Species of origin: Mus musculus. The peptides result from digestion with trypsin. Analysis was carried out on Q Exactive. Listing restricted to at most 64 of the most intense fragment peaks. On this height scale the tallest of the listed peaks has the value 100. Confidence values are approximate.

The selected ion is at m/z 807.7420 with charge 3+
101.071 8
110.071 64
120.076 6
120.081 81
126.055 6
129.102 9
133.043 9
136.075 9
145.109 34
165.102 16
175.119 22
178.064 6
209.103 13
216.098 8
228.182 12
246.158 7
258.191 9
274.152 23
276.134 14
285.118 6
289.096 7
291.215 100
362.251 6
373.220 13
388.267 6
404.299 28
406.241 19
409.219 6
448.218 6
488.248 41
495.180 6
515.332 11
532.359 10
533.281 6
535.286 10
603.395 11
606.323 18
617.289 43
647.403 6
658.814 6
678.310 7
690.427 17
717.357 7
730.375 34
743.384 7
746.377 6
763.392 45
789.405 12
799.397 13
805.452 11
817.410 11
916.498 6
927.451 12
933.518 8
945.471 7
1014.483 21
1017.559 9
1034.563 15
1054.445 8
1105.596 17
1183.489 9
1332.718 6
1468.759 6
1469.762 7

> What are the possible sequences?
(itraq4)-EVDELSQSFHATQDSAQLK(itraq4) (secure)

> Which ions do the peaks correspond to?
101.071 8 Imm-Q
110.071 64 Imm-H
120.076 6 n/a
120.081 81 Imm-F
126.055 6 n/a
129.102 9 n/a
133.043 9 n/a
136.075 9 n/a
145.109 34 intact tag
165.102 16 n/a
175.119 22 n/a
178.064 6 n/a
209.103 13 int HA
216.098 8 int SQ
228.182 12 n/a
246.158 7 a1
258.191 9 n/a
274.152 23 b1
276.134 14 n/a
285.118 6 n/a
289.096 7 n/a
291.215 100 y1
362.251 6 n/a
373.220 13 b2
388.267 6 n/a
404.299 28 y2
406.241 19 n/a
409.219 6 n/a
448.218 6 n/a
488.248 41 b3
495.180 6 n/a
515.332 11 y3-NH3
532.359 10 y3
533.281 6 n/a
535.286 10 n/a
603.395 11 y4
606.323 18 n/a
617.289 43 b4
647.403 6 n/a
658.814 6 b10 2+
678.310 7 n/a
690.427 17 y5
717.357 7 n/a
730.375 34 b5
743.384 7 n/a
746.377 6 n/a
763.392 45 n/a
789.405 12 n/a
799.397 13 b6-H2O
805.452 11 y6
817.410 11 b6
916.498 6 n/a
927.451 12 b7-H2O
933.518 8 y7
945.471 7 b7
1014.483 21 b8-H2O
1017.559 9 n/a
1034.563 15 y8
1054.445 8 n/a
1105.596 17 y9
1183.489 9 n/a
1332.718 6 n/a
1468.759 6 n/a
1469.762 7 n/a

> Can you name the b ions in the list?
b1, b2, b3, b4, b5, b6, b7 and b10.

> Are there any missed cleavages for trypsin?
No.

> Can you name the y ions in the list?
y1, y2, y3, y4, y5, y6, y7, y8 and y9.

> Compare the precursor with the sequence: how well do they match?
From the calculated m/z, 807.7427, an error of -0.9 ppm follows.